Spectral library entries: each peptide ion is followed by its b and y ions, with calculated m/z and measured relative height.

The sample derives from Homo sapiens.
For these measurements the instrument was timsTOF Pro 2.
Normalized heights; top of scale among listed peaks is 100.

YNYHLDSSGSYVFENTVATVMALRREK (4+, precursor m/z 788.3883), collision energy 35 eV
ion 278.114: 4 "b2+"; ion 447.193: 26 "b7++"; ion 562.736: 39 "b10++"; ion 578.236: 19 "b4+";
ion 587.840: 23 "y10++"; ion 637.374: 31 "y11++"; ion 644.267: 16 "b11++"; ion 687.898: 15 "y12++";
ion 691.320: 19 "b5+"; ion 693.802: 30 "b12++"; ion 744.919: 100 "y13++"; ion 767.336: 21 "b13++";
ion 806.347: 26 "b6+"; ion 809.441: 20 "y14++"; ion 831.857: 21 "b14++"; ion 882.975: 56 "y15++";
ion 932.509: 62 "y16++"; ion 1014.041: 18 "y17++"; ion 1037.432: 9 "b9+"; ion 1057.557: 30 "y18++";
ion 1086.068: 21 "y19++"; ion 1103.635: 16 "y9+"; ion 1124.464: 21 "b10+"; ion 1287.528: 11 "b11+";
ion 1386.596: 13 "b12+"

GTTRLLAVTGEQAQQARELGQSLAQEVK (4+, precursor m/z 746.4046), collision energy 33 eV
ion 357.219: 48 "b7++"; ion 375.224: 12 "y3+"; ion 387.721: 22 "y7++"; ion 406.753: 68 "b8++";
ion 416.225: 22 "b4+"; ion 457.277: 53 "b9++"; ion 485.788: 36 "b10++"; ion 503.282: 46 "y4+";
ion 529.309: 28 "b5+"; ion 550.309: 36 "b11++"; ion 574.320: 19 "y5+"; ion 614.338: 54 "b12++";
ion 642.393: 32 "b6+"; ion 649.857: 49 "b13++"; ion 679.375: 64 "y12++"; ion 687.404: 21 "y6+";
ion 713.430: 82 "b7+"; ion 713.886: 43 "b14++"; ion 714.894: 35 "y13++"; ion 774.436: 32 "y7+";
ion 777.915: 43 "b15++"; ion 778.923: 58 "y14++"; ion 812.499: 100 "b8+"; ion 842.952: 60 "y15++";
ion 878.471: 36 "y16++"; ion 891.484: 36 "b17++"; ion 902.494: 38 "y8+"; ion 913.547: 32 "b9+";
ion 942.500: 34 "y17++"; ion 956.006: 44 "b18++"; ion 959.516: 33 "y9+"; ion 970.568: 36 "b10+";
ion 1012.548: 54 "b19++"; ion 1035.532: 77 "y19++"; ion 1041.059: 51 "b20++"; ion 1086.056: 58 "y20++";
ion 1099.611: 33 "b11+"; ion 1105.088: 20 "b21++"; ion 1135.590: 39 "y21++"; ion 1148.604: 38 "b22++";
ion 1201.642: 4 "y11+"; ion 1227.669: 20 "b12+"; ion 1298.706: 24 "b13+"

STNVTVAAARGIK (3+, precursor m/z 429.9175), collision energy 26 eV
ion 544.357: 100 "y5+"; ion 615.394: 93 "y6+"; ion 686.431: 88 "y7+"; ion 785.499: 45 "y8+";
ion 886.547: 23 "y9+"

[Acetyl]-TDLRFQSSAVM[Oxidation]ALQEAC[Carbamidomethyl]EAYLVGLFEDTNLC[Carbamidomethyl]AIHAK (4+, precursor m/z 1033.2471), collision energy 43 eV
ion 355.209: 49 "y3+"; ion 463.747: 48 "y8++"; ion 468.293: 56 "y4+"; ion 514.271: 55 "y9++";
ion 539.330: 50 "y5+"; ion 571.785: 36 "y10++"; ion 574.291: 41 "b10++"; ion 636.306: 69 "y11++";
ion 683.327: 34 "b12++"; ion 699.361: 69 "y6+"; ion 709.840: 35 "y12++"; ion 766.382: 58 "y13++";
ion 794.893: 70 "y14++"; ion 812.445: 32 "y7+"; ion 844.427: 49 "y15++"; ion 890.437: 22 "b7+";
ion 900.969: 62 "y16++"; ion 903.938: 22 "b16++"; ion 926.488: 38 "y8+"; ion 977.469: 10 "b8+";
ion 982.501: 39 "y17++"; ion 1018.020: 53 "y18++"; ion 1027.535: 32 "y9+"; ion 1082.541: 47 "y19++";
ion 1142.562: 46 "y10+"; ion 1147.574: 43 "b10+"; ion 1162.556: 100 "y20++"; ion 1198.075: 4 "y21++";
ion 1222.067: 46 "b21++"; ion 1262.596: 22 "y22++"; ion 1271.601: 15 "b22++"; ion 1271.605: 53 "y11+";
ion 1326.625: 34 "y23++"; ion 1383.167: 45 "y24++"; ion 1418.673: 4 "y12+"; ion 1418.686: 45 "y25++";
ion 1588.779: 20 "y14+"; ion 1687.847: 12 "y15+"

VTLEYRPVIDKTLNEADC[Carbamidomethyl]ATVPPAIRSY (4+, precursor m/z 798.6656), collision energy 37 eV
ion 314.207: 10 "b3+"; ion 353.698: 20 "y6++"; ion 402.224: 51 "y7++"; ion 443.250: 13 "b4+";
ion 538.298: 12 "y4+"; ion 609.336: 26 "y5+"; ion 706.388: 42 "y6+"; ion 708.398: 12 "b12++";
ion 762.414: 15 "b6+"; ion 775.369: 11 "y14++"; ion 803.441: 100 "y7+"; ion 821.962: 11 "b14++";
ion 859.467: 8 "b7+"; ion 886.483: 6 "b15++"; ion 902.509: 9 "y8+"; ion 922.002: 8 "b16++";
ion 958.536: 9 "b8+"; ion 979.515: 6 "b17++"; ion 1003.504: 13 "y18++"; ion 1003.557: 5 "y9+";
ion 1059.530: 18 "b18++"; ion 1061.018: 10 "y19++"; ion 1071.620: 6 "b9+"; ion 1095.049: 14 "b19++";
ion 1145.573: 12 "b20++"; ion 1195.107: 10 "b21++"; ion 1314.742: 8 "b11+"

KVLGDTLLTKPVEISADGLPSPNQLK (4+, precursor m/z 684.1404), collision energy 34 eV
ion 341.255: 11 "b3+"; ion 388.255: 26 "y3+"; ion 392.222: 35 "y7++"; ion 502.298: 22 "y4+";
ion 513.303: 32 "b5+"; ion 535.334: 20 "b10++"; ion 583.861: 33 "b11++"; ion 599.351: 54 "y5+";
ion 614.351: 7 "b6+"; ion 686.383: 23 "y6+"; ion 697.916: 25 "b13++"; ion 727.435: 10 "b7+";
ion 754.458: 31 "b14++"; ion 783.436: 100 "y7+"; ion 784.420: 13 "y15++"; ion 797.974: 17 "b15++";
ion 840.519: 3 "b8+"; ion 891.006: 38 "b17++"; ion 896.520: 5 "y8+"; ion 919.517: 30 "b18++";
ion 941.567: 13 "b9+"; ion 953.541: 14 "y9+"; ion 976.059: 34 "b19++"; ion 1068.568: 14 "y10+";
ion 1069.662: 14 "b10+"; ion 1226.638: 19 "y12+"; ion 1394.825: 6 "b13+"

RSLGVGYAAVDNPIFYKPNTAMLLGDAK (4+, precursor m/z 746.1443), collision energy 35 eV
ion 333.177: 44 "y3+"; ion 390.198: 28 "y4+"; ion 402.722: 100 "b8++"; ion 438.240: 72 "b9++";
ion 487.775: 62 "b10++"; ion 503.282: 35 "y5+"; ion 513.314: 53 "b5+"; ion 517.271: 58 "y10++";
ion 545.288: 58 "b11++"; ion 565.797: 12 "y11++"; ion 570.336: 39 "b6+"; ion 616.366: 25 "y6+";
ion 629.845: 54 "y12++"; ion 650.836: 57 "b13++"; ion 711.376: 47 "y13++"; ion 733.399: 42 "b7+";
ion 747.407: 46 "y7+"; ion 784.911: 40 "y14++"; ion 804.436: 82 "b8+"; ion 818.444: 55 "y8+";
ion 841.453: 53 "y15++"; ion 875.473: 79 "b9+"; ion 889.979: 48 "y16++"; ion 919.492: 20 "y9+";
ion 947.001: 74 "y17++"; ion 974.542: 43 "b10+"; ion 1004.514: 42 "y18++"; ion 1033.535: 39 "y10+";
ion 1054.048: 53 "y19++"; ion 1089.567: 59 "y20++"; ion 1089.569: 11 "b11+"; ion 1130.587: 33 "y11+";
ion 1203.612: 6 "b12+"; ion 1421.746: 14 "y13+"

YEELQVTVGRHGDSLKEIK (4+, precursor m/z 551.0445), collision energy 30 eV
ion 260.197: 33 "y2+"; ion 293.113: 55 "b2+"; ion 359.229: 33 "y6++"; ion 389.239: 18 "y3+";
ion 422.156: 32 "b3+"; ion 445.253: 30 "y8++"; ion 517.334: 18 "y4+"; ion 535.240: 24 "b4+";
ion 620.344: 44 "y11++"; ion 663.298: 22 "b5+"; ion 669.878: 64 "y12++"; ion 717.451: 22 "y6+";
ion 720.402: 100 "y13++"; ion 762.367: 22 "b6+"; ion 769.936: 29 "y14++"; ion 786.376: 30 "b14++";
ion 832.477: 10 "y7+"; ion 833.965: 12 "y15++"; ion 889.499: 22 "y8+"; ion 890.507: 22 "y16++";
ion 962.483: 15 "b8+"; ion 1026.558: 10 "y9+"

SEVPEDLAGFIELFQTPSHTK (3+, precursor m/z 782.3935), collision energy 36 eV
ion 217.082: 40 "b2+"; ion 316.150: 30 "b3+"; ion 385.219: 17 "y3+"; ion 413.203: 30 "b4+";
ion 473.243: 47 "y8++"; ion 529.785: 41 "y9++"; ion 569.304: 56 "y5+"; ion 594.306: 45 "y10++";
ion 670.352: 54 "y6+"; ion 770.357: 30 "b7+"; ion 788.412: 32 "y14++"; ion 798.410: 29 "y7+";
ion 841.394: 35 "b8+"; ion 844.954: 32 "y15++"; ion 902.467: 57 "y16++"; ion 945.479: 68 "y8+";
ion 966.989: 20 "y17++"; ion 1015.515: 100 "y18++"; ion 1058.563: 44 "y9+"; ion 1065.049: 40 "y19++";
ion 1187.605: 31 "y10+"; ion 1287.610: 35 "b12+"; ion 1300.690: 16 "y11+"; ion 1447.758: 11 "y12+";
ion 1504.779: 23 "y13+"; ion 1575.817: 20 "y14+"